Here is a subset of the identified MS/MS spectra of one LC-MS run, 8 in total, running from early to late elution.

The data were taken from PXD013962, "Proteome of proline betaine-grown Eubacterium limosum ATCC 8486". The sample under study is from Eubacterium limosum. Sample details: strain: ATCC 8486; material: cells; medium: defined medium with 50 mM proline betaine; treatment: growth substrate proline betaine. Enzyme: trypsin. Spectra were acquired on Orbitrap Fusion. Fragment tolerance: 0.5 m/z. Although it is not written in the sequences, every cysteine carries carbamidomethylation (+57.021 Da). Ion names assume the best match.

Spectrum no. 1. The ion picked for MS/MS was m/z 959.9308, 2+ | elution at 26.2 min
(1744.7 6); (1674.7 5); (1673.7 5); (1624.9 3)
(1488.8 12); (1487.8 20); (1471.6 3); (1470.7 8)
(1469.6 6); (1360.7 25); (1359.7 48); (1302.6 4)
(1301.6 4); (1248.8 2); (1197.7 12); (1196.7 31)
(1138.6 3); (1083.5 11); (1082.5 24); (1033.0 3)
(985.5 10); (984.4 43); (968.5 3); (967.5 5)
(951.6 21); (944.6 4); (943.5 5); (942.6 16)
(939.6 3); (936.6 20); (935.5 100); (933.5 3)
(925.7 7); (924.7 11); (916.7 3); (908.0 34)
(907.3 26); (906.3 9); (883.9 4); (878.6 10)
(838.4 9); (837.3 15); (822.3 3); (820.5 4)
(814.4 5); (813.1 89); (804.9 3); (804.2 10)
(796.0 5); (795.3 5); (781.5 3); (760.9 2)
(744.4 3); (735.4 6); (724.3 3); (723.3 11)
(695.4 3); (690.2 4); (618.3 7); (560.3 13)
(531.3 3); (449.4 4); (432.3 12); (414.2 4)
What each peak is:
m/z 531.3: y5
m/z 618.3: y6
m/z 781.5: y7
m/z 838.4: y8
m/z 935.5: y9
m/z 1082.5: y10
m/z 1196.7: y11
m/z 1359.7: y12
m/z 1487.8: y13
m/z 1624.9: y14
m/z 813.1: y14++
m/z 878.6: y15++
m/z 560.3: b4
m/z 723.3: b5
m/z 837.3: b6
m/z 984.4: b7
m/z 1138.6: b9
m/z 1301.6: b10
m/z 1673.7: b14
m/z 1744.7: b15
m/z 804.2: y14-H2O++
m/z 967.5: b7-NH3
m/z 695.4: a5
m/z 432.3: y4 or b3
m/z 1470.7: y13-NH3 or b12-NH3
m/z 724.3: b5 M+1
m/z 936.6: y9 M+1
m/z 968.5: b7-NH3 M+1
m/z 985.5: b7 M+1
m/z 1083.5: y10 M+1
m/z 1197.7: y11 M+1
m/z 1360.7: y12 M+1
m/z 1488.8: y13 M+1
m/z 1674.7: b14 M+1
Putative peptide: YMHQYNFPGYSVGEAR (prob. 0.99)
Modified residues: none
Calculated mass: 1917.8468 Da
Protein match: Polyribonucleotide nucleotidyltransferase (pnp, A0AAC9QWQ6)
Protein's organism: Eubacterium limosum

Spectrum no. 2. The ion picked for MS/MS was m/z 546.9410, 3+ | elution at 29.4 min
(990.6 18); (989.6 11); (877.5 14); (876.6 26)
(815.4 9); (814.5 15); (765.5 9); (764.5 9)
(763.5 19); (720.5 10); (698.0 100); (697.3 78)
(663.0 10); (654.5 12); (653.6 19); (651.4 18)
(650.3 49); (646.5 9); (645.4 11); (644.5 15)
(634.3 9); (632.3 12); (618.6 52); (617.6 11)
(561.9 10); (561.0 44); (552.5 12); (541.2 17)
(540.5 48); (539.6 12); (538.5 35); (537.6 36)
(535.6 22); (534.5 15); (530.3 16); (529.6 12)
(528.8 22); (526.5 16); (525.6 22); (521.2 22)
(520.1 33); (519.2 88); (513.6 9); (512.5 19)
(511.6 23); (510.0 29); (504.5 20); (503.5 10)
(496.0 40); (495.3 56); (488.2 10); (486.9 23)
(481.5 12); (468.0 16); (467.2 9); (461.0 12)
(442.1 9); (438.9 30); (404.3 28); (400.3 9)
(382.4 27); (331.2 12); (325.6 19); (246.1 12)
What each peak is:
m/z 404.3: y4
m/z 519.2: y5
m/z 650.3: y6
m/z 697.3: y13++
m/z 246.1: b2
m/z 989.6: b9
m/z 495.3: b9++
m/z 561.0: b10++
m/z 618.6: b11++
m/z 632.3: y6-H2O
m/z 382.4: y7++ or b7++
m/z 438.9: y8++ or b8++
m/z 763.5: b7 or y7
m/z 876.6: b8 or y8
m/z 541.2: parent-H2O+++
m/z 520.1: y5 M+1
m/z 651.4: y6 M+1
Putative peptide: NMPVHIAIIMDGN(deam)GR (prob. 0.90)
Modified residues: deamidation on N13
Calculated mass: 1637.8018 Da

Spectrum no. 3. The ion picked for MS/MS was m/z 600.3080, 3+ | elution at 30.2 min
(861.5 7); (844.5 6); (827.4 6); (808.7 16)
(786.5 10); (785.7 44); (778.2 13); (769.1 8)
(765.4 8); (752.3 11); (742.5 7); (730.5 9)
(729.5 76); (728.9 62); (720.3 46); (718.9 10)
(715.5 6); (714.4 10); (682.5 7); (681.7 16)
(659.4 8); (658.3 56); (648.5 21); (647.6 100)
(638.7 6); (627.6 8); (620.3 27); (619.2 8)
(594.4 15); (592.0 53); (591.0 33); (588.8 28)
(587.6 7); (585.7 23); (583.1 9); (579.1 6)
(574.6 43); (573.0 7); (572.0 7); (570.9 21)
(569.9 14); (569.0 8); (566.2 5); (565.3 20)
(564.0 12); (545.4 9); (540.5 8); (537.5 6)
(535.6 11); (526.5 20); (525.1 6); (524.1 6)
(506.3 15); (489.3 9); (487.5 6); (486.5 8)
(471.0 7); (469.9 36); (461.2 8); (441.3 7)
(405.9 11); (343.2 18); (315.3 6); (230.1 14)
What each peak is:
m/z 405.9: y8++
m/z 441.3: y9++
m/z 469.9: y10++
m/z 526.5: y11++
m/z 591.0: y12++
m/z 647.6: y13++
m/z 728.9: y14++
m/z 785.7: y15++
m/z 230.1: b2
m/z 343.2: b3
m/z 506.3: b4
m/z 619.2: b5
m/z 861.5: b7
m/z 564.0: b10++
m/z 489.3: b4-NH3
m/z 844.5: b7-NH3
m/z 315.3: a3
m/z 594.4: parent-H2O+++
Putative peptide: DNLYLELGAHAN(deam)GLAAR (prob. 0.95)
Modified residues: deamidation on N12
Calculated mass: 1797.9010 Da

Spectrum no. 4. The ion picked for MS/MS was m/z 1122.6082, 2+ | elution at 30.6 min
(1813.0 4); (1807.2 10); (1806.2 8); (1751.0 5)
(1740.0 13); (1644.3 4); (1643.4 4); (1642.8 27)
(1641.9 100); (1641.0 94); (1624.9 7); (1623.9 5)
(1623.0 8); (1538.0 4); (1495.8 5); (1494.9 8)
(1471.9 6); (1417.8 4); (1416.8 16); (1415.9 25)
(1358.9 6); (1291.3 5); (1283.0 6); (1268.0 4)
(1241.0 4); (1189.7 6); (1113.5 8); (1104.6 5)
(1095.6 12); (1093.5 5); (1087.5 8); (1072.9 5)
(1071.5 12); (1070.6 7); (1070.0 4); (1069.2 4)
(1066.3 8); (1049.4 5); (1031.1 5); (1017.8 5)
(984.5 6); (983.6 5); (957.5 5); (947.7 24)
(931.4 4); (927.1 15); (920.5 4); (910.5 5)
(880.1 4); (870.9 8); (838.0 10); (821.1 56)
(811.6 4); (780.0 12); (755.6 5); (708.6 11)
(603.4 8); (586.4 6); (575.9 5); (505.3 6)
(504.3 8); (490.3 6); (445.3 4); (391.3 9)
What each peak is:
m/z 947.7: y8
m/z 1189.7: y10
m/z 1415.9: y12
m/z 708.6: y12++
m/z 1641.0: y14
m/z 821.1: y14++
m/z 1740.0: y15
m/z 927.1: y16++
m/z 391.3: b3
m/z 504.3: b4
m/z 603.4: b5
m/z 1623.0: y14-H2O
m/z 586.4: b5-NH3
m/z 811.6: b7-NH3
m/z 1494.9: a13
m/z 1416.8: y12 M+1
m/z 1641.9: y14 M+1
Putative peptide: NYILVPQPENKPENLSFIK with an M+1 precursor (prob. 0.90)
Modified residues: none
Calculated mass: 2242.1998 Da

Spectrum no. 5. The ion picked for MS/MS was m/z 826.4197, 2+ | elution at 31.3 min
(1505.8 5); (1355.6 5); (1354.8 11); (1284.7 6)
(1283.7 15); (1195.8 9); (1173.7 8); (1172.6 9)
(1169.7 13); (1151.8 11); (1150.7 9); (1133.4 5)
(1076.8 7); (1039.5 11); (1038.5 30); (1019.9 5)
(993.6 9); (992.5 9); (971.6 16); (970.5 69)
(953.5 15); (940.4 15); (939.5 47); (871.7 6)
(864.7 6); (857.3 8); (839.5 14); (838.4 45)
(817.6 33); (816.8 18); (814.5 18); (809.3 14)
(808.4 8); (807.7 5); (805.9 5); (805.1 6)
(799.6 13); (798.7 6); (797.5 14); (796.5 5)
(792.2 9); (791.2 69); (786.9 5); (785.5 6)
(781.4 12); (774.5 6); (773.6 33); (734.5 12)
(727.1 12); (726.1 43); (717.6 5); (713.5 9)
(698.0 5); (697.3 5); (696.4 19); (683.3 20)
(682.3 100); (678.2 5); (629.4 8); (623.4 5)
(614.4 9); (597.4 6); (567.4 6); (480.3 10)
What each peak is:
m/z 480.3: y4
m/z 567.4: y5
m/z 682.3: y6
m/z 781.4: y7
m/z 838.4: y8
m/z 939.5: y9
m/z 1038.5: y10
m/z 1169.7: y11
m/z 1283.7: y12
m/z 1354.8: y13
m/z 734.5: y14++
m/z 791.2: y15++
m/z 614.4: b6
m/z 713.5: b7
m/z 814.5: b8
m/z 871.7: b9
m/z 970.5: b10
m/z 1172.6: b12
m/z 1505.8: b15
m/z 597.4: b6-NH3
m/z 696.4: b7-NH3
m/z 796.5: b8-H2O
m/z 797.5: b8-NH3
m/z 953.5: b10-NH3
m/z 817.6: parent-H2O++
m/z 683.3: y6 M+1
m/z 697.3: b7-NH3 M+1
m/z 798.7: b8-NH3 M+1
m/z 839.5: y8 M+1
m/z 940.4: y9 M+1
m/z 971.6: b10 M+1
m/z 1039.5: y10 M+1
m/z 1173.7: b12 M+1
m/z 1284.7: y12 M+1
m/z 1355.6: y13 M+1
Putative peptide: ALIANMVTGVN(deam)SGFEK (prob. 0.98)
Modified residues: deamidation on N11
Calculated mass: 1650.8287 Da
Protein match: Large ribosomal subunit protein uL6 (rplF, A0AAC9QT28)
Protein's organism: Eubacterium limosum

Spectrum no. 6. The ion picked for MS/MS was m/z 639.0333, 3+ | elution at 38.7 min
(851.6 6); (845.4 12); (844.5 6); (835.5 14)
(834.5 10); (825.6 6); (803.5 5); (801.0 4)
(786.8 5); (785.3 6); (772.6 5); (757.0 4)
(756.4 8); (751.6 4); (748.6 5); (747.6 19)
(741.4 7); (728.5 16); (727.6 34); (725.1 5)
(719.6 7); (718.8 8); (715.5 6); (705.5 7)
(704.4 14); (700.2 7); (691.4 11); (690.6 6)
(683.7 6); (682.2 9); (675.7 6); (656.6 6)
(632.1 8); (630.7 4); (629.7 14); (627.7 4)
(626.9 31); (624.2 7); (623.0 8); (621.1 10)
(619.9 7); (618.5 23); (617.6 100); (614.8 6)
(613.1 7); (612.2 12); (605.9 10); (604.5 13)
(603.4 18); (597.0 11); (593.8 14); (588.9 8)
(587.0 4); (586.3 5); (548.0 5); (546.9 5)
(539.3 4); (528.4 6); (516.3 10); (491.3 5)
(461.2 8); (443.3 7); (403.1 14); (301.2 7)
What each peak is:
m/z 403.1: y3
m/z 516.3: y4
m/z 603.4: y5
m/z 704.4: y6
m/z 803.5: y7
m/z 593.8: y11++
m/z 727.6: y14++
m/z 834.5: y16++
m/z 461.2: b4
m/z 605.9: b12++
m/z 756.4: b15++
m/z 597.0: b12-H2O++
m/z 747.6: b15-H2O++
m/z 705.5: y6 M+1
Putative peptide: VFTIPGIGNVLVTSLNNR with an M+1 precursor (prob. 0.99)
Modified residues: none
Calculated mass: 1913.0734 Da

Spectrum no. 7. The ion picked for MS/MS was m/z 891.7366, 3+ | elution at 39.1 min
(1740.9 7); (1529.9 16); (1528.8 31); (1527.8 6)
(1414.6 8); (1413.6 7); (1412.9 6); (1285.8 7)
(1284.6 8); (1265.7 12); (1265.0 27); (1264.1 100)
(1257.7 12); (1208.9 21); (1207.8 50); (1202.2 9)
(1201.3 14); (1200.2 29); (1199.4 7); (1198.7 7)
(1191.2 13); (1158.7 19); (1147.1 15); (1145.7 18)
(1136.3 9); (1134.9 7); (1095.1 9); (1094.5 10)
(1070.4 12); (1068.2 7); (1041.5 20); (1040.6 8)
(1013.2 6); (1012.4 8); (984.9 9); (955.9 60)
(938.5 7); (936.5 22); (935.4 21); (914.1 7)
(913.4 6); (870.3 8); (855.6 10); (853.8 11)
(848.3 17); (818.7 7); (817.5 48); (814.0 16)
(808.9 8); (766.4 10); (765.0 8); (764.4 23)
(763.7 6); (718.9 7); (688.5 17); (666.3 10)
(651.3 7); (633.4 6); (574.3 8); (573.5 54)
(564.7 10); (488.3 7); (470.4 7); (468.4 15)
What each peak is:
m/z 688.5: y6
m/z 848.3: y7
m/z 935.4: y8
m/z 468.4: y8++
m/z 1145.7: y10
m/z 573.5: y10++
m/z 817.5: y14++
m/z 955.9: y16++
m/z 651.3: b6
m/z 764.4: b7
m/z 1040.6: b9
m/z 1284.6: b11
m/z 1413.6: b12
m/z 1528.8: b13
m/z 765.0: b13++
m/z 913.4: b16++
m/z 1207.8: b21++
m/z 1264.1: b22++
m/z 633.4: b6-H2O
m/z 1198.7: b21-H2O++
m/z 1012.4: y17++ or a9
m/z 1414.6: b12 M+1
m/z 1529.9: b13 M+1
Putative peptide: IAGDMYIEFN(deam)EEDPLSCAEEVIK (prob. 0.90)
Modified residues: deamidation on N10
Calculated mass: 2672.1874 Da

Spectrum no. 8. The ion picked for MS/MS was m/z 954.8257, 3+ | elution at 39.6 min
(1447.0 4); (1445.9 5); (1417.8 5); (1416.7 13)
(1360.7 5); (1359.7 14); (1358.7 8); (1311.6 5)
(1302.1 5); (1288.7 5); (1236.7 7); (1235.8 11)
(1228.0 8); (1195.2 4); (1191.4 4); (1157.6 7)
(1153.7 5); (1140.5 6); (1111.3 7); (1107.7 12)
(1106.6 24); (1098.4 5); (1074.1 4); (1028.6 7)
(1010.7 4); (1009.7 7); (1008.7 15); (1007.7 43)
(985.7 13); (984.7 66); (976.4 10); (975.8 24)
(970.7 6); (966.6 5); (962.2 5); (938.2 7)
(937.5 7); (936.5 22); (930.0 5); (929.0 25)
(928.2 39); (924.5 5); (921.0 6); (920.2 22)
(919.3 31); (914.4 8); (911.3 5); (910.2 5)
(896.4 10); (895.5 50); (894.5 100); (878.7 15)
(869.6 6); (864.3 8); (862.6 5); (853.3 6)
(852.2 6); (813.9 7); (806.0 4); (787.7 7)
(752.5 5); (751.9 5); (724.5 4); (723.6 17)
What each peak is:
m/z 894.5: y8
m/z 1007.7: y9
m/z 1106.6: y10
m/z 1235.8: y11
m/z 1445.9: y13
m/z 723.6: y13++
m/z 1028.6: b9
m/z 1157.6: b10
m/z 1288.7: b11
m/z 1359.7: b12
m/z 1416.7: b13
m/z 878.7: b16++
m/z 928.2: b17++
m/z 984.7: b18++
m/z 1358.7: b25++
m/z 975.8: b18-H2O++
m/z 895.5: y8 M+1
m/z 1008.7: y9 M+1
m/z 1107.7: y10 M+1
m/z 1236.7: y11 M+1
m/z 1360.7: b12 M+1
m/z 1417.8: b13 M+1
m/z 1447.0: y13 M+1
Putative peptide: IKDNIEDSIEMAGPLEVLPEGFGFIK with an M+1 precursor (prob. 0.90)
Modified residues: none
Calculated mass: 2860.4568 Da
Protein match: Transcription termination factor Rho (rho, A0AAC9QTK4)
Protein's organism: Eubacterium limosum